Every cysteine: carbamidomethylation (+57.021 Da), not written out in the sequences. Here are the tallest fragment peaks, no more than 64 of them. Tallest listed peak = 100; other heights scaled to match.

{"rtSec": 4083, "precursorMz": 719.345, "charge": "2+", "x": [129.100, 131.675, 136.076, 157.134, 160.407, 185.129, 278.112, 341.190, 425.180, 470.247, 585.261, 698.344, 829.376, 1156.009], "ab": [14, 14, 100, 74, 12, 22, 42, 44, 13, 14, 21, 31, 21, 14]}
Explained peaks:
immonium Y	136.076
a2	157.134
b2	185.129
internal YN	278.112
y3	341.190
internal YNF	425.180
y5	585.261
y6	698.344
y7	829.376
Best match: AIYNFMLDEHGK, 0.90
Chemical formula: C65H96N16O19S
Monoisotopic mass: 1436.6758 Da
Bond coverage: 5 of 11
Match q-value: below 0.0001
Protein's organism: Streptococcus pneumoniae
Order not shown by the fragments: A1-I2, Y3-F5, D8-E9, H10-K12

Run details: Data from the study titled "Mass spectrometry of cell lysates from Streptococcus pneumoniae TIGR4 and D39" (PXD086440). The study's record names Streptococcus pneumoniae TIGR4 and Streptococcus pneumoniae D39. The digesting enzyme was trypsin. Mass spectrometer: Q Exactive HF.